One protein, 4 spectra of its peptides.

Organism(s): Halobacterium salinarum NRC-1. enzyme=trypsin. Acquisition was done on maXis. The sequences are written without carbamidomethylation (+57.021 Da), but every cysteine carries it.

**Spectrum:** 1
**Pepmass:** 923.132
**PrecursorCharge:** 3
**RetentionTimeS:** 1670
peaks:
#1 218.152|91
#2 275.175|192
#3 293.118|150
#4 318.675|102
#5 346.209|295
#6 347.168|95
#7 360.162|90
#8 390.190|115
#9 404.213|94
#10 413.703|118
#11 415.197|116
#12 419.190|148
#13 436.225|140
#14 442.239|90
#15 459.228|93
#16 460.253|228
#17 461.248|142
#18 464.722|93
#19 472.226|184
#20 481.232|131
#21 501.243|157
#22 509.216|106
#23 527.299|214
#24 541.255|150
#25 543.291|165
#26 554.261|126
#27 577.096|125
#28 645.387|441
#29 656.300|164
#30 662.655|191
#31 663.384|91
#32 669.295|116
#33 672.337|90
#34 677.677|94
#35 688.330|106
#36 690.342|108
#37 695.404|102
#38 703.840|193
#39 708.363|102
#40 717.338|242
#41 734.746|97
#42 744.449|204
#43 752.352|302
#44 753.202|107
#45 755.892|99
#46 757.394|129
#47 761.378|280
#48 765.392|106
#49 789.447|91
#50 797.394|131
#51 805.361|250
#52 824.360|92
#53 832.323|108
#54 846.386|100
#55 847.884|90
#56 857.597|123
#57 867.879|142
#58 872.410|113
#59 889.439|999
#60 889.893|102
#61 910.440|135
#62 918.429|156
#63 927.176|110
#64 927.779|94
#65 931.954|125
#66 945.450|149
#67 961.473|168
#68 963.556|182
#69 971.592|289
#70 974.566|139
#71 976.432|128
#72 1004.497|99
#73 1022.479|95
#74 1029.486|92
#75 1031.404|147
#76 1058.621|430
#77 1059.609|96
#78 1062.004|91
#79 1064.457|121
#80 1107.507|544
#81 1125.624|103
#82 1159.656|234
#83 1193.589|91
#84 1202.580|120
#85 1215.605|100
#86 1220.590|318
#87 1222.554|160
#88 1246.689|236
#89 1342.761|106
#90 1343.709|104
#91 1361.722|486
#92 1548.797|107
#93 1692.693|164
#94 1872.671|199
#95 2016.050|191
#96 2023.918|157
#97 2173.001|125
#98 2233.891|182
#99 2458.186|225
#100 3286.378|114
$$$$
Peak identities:
218.152: y2
275.175: y3
346.209: y4
645.387: y7
744.449: y8
971.592: y10
1058.621: y11
1159.656: y12
1246.689: y13
1361.722: y14
347.168: b3
460.253: b4
690.342: b6
889.439: b8
1107.507: b10
1220.590: b11
2023.918: b18
1343.709: y14-H2O
765.392: y15-H2O²⁺
442.239: b4-H2O
543.291: b5-H2O
672.337: b6-H2O
872.410: b8-NH3
1202.580: b11-H2O
415.197: internal-LWD
Shortlist:
1) QAFLTEQAAM(ox)LWDSTSNLVSLVAGAK (98%)

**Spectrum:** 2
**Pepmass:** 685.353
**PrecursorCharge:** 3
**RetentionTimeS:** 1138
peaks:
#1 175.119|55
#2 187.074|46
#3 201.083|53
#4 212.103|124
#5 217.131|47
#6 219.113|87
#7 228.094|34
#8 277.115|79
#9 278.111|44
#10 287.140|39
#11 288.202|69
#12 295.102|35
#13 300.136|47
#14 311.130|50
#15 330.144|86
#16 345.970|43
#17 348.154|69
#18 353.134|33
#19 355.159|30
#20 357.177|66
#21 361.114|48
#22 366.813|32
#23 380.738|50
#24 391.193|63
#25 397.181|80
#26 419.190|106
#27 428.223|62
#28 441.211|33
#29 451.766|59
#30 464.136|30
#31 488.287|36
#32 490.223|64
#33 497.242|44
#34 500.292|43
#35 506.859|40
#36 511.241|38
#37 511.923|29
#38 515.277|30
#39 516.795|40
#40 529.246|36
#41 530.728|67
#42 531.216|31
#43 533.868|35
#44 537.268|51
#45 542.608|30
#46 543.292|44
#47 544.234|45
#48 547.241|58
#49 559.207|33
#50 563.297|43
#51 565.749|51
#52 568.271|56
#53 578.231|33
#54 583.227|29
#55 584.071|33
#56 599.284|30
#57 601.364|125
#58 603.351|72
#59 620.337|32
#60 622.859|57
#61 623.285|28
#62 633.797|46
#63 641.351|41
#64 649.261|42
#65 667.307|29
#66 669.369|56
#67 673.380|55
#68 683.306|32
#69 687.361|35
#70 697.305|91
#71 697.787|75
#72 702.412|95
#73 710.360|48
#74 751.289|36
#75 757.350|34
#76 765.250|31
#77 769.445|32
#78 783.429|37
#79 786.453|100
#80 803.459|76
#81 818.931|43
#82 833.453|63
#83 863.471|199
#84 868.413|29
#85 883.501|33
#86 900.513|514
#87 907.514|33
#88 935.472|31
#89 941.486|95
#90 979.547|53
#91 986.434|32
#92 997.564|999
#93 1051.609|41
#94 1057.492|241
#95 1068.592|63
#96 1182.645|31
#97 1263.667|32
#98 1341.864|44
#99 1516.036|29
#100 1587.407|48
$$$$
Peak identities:
175.119: y1
288.202: y2
601.364: y5
702.412: y6
803.459: y7
900.513: y8
997.564: y9
1068.592: y10
1182.645: y11
219.113: b2
348.154: b3
419.190: b4
490.223: b5
1057.492: b11
979.547: y9-H2O
330.144: b3-H2O
757.350: b8-H2O
391.193: a4
212.103: internal-PN
277.115: internal-FE
357.177: internal-AGLD
Shortlist:
1) AFEAAGLDPNAPPTTLAELR (99%)

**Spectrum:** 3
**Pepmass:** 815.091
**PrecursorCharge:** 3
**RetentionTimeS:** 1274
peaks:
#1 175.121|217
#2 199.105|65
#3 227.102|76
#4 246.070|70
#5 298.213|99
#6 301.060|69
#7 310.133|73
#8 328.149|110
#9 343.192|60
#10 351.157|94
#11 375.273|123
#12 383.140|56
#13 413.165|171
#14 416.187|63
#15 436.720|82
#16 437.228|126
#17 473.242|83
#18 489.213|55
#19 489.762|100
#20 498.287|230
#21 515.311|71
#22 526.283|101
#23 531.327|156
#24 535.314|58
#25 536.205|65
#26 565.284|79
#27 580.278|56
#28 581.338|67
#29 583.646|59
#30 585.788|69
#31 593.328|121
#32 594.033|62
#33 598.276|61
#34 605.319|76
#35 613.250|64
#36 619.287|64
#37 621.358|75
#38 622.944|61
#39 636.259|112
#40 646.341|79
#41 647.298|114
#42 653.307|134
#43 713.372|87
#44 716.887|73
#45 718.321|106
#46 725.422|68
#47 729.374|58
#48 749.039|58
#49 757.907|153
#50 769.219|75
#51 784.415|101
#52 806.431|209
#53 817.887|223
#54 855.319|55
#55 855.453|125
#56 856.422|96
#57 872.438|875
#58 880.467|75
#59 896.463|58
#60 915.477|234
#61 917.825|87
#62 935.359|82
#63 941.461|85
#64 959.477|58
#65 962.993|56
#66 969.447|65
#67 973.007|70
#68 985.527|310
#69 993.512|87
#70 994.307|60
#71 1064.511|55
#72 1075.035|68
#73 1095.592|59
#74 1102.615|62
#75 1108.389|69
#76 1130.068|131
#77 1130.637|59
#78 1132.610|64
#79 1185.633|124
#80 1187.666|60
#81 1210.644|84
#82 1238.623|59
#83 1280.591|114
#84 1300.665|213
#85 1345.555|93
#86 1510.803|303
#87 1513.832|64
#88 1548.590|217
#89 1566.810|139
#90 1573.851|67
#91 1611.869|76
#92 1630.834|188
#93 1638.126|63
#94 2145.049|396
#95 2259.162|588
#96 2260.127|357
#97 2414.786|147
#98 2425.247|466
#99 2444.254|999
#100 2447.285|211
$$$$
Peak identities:
175.121: y1
531.327: y4
646.341: y5
872.438: y7
436.720: y7²⁺
985.527: y8
1185.633: y10
593.328: y10²⁺
1300.665: y11
1510.803: y13
1611.869: y14
806.431: y14²⁺
915.477: y16²⁺
2259.162: y20
1130.068: y20²⁺
298.213: b3
1064.511: y19-H2O²⁺
526.283: internal-PIDSL
Shortlist:
1) IALDSNAFTPIDSLLPEDKIDR (99%)

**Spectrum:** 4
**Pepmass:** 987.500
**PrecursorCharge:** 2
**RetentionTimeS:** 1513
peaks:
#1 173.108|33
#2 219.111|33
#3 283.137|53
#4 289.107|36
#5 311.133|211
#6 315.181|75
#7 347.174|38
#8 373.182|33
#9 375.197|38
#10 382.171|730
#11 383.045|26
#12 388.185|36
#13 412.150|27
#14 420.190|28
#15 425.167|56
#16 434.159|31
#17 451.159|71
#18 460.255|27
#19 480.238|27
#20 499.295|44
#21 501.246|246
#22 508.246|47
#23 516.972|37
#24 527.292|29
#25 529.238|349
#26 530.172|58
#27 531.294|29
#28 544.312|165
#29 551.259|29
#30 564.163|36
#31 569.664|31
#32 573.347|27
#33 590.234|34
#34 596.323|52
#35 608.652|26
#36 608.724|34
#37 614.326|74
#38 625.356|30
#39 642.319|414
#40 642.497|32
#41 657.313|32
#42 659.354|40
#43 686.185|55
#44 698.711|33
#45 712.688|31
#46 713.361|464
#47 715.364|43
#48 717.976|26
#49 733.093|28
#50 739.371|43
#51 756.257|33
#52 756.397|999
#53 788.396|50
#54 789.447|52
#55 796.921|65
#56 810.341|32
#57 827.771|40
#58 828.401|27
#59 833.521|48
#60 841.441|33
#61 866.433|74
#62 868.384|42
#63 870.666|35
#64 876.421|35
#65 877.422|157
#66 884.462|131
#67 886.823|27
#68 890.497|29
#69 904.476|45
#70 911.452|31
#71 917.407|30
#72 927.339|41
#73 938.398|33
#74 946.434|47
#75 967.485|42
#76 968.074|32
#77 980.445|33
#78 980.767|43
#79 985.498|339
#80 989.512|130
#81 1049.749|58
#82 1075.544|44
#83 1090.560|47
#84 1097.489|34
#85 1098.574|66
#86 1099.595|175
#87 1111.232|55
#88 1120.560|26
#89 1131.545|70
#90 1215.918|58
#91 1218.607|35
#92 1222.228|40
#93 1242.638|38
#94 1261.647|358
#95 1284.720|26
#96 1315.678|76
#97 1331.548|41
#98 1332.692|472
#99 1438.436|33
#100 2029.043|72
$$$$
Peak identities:
544.312: y4
659.354: y5
756.397: y6
884.462: y7
985.498: y8
1098.574: y9
1261.647: y10
1332.692: y11
796.921: y13²⁺
311.133: b4
382.171: b5
529.238: b6
642.319: b7
713.361: b8
876.421: b9
989.512: b10
1090.560: b11
1218.607: b12
1315.678: b13
527.292: y4-NH3
739.371: y6-NH3
866.433: y7-H2O
967.485: y8-H2O
283.137: a4
501.246: a6
614.326: a7
219.111: internal-AF
Shortlist:
1) (pyro)-QAAGAFIAYLTQPDQQLR (99%)

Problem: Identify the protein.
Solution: ABC-type transport system periplasmic substrate-binding protein (Probable substrateglycerol-3-phosphate) (ugpB, Q9HHQ8).

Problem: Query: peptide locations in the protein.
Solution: IALDSNAFTPIDSLLPEDKIDR (118-139), AFEAAGLDPNAPPTTLAELR (174-193), QAFLTEQAAMLWDSTSNLVSLVAGAK (280-305), QAAGAFIAYLTQPDQQLR (345-362).

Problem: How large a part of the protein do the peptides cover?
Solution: The covered part amounts to 86 of 463 residues (19%).